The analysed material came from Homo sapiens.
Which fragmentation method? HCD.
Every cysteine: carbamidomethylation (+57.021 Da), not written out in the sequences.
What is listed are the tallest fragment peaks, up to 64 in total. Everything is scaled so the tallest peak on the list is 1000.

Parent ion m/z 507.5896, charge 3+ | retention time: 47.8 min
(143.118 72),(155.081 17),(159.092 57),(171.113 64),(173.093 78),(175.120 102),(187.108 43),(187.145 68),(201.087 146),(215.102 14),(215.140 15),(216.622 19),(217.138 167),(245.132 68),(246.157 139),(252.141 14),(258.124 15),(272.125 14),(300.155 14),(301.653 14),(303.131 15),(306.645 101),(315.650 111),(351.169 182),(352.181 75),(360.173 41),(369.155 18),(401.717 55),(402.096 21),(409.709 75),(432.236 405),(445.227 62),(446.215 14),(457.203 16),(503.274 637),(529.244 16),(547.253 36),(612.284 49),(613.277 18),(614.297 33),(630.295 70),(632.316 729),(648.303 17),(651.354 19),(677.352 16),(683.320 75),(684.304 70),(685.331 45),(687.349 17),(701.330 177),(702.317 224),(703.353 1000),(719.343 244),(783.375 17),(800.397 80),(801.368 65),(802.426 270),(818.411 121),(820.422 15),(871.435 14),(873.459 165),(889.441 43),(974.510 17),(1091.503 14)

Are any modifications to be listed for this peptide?
Nope.

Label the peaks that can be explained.
int. AV-CO: 143.12
int. TA-H2O: 155.08
immonium W: 159.09
int. AV: 171.11
int. TA: 173.09
y1: 175.12
int. AE: 201.09
y3^2: 216.62
a2: 217.14
b2: 245.13
y2: 246.16
y4^2: 252.14
int. AW: 258.12
int. AEA: 272.13
int. VAE: 300.16
int. SNT: 303.13
y6^2: 352.18
y7^2: 401.72
y3: 432.24
y4: 503.27
b5-H2O: 529.24
b5: 547.25
b6-H2O: 630.30
y5: 632.32
b6: 648.30
b7-H2O: 701.33
b7-NH3: 702.32
y6: 703.35
b7: 719.34
b8-H2O: 800.40
y7: 802.43
b8: 818.41
b9-H2O: 871.44
y8: 873.46
b9: 889.44
y9: 974.51

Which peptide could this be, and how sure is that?
MLSNTTAVAEAWAR - 0.99

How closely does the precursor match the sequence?
The computed m/z is 507.5890; the error is therefore +1.1 ppm.